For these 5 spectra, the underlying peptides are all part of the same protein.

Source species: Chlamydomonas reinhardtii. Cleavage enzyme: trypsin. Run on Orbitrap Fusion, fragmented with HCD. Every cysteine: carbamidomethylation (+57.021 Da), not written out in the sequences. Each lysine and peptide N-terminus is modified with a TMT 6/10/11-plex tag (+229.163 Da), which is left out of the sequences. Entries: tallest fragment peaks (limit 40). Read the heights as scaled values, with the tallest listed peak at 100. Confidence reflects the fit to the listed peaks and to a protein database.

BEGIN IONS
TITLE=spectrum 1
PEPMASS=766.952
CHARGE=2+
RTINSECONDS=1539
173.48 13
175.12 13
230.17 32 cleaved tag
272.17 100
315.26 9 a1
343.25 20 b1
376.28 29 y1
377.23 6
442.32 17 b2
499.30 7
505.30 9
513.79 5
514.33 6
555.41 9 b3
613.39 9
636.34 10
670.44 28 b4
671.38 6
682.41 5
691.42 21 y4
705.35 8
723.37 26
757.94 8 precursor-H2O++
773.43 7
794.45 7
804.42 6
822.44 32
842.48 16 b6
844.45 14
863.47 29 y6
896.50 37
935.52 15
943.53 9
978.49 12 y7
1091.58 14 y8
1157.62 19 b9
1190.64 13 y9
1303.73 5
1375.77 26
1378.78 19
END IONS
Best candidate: LVLDGDSLDK
Confidence in the match: confident
Other candidates: none

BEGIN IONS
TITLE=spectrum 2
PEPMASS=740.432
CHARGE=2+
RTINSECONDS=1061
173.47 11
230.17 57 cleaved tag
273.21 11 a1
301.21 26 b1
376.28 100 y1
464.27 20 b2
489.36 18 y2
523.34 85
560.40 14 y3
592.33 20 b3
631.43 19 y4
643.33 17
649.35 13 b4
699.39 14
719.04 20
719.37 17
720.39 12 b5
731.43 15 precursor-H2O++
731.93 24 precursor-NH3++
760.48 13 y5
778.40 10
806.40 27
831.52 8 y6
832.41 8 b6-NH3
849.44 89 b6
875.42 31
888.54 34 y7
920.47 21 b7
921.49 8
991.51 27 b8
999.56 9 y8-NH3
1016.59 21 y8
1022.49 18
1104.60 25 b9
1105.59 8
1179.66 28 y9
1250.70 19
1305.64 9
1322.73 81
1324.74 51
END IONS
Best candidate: AYQGAEAALK
Confidence in the match: confident
Other candidates: none

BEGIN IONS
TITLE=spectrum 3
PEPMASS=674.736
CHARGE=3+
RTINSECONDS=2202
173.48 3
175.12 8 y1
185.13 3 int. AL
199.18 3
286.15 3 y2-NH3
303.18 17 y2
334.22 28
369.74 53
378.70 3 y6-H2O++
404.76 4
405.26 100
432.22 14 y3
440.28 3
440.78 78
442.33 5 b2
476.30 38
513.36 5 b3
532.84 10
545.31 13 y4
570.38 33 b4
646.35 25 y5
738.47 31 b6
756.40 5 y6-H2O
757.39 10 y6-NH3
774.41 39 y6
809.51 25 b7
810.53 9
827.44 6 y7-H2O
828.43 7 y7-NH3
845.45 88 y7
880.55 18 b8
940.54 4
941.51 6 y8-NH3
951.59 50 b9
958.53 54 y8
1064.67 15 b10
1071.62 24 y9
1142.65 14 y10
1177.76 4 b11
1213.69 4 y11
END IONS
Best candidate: LVAGPAAAALLAQTIEQR
Confidence in the match: confident
Other candidates: none

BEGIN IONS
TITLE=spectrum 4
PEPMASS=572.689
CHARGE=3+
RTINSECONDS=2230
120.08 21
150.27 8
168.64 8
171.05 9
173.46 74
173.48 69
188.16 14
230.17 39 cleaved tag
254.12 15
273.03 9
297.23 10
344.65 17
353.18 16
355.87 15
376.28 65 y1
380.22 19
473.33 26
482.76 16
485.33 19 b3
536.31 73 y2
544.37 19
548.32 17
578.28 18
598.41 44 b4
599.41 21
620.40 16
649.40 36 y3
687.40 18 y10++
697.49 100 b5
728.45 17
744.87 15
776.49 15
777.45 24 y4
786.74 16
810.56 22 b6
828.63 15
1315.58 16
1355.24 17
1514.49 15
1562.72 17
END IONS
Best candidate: LAALVIEQLCK
Confidence in the match: confident
Other candidates: none

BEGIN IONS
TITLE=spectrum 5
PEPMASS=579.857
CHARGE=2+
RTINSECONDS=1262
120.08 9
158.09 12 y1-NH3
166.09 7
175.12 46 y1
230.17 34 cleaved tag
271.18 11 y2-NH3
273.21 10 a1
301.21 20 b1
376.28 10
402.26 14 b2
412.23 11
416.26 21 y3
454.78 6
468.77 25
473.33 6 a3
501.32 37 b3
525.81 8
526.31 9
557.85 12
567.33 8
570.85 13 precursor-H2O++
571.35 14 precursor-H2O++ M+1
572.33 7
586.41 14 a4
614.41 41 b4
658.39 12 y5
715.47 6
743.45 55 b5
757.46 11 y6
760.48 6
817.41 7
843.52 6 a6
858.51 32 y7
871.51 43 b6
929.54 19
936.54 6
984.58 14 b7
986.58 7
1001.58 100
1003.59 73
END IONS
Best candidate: ATVLEQLR
Confidence in the match: confident
Other candidates: none

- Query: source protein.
  Uncharacterized protein (CHLRE_12g497350v5, A0A2K3D3G3).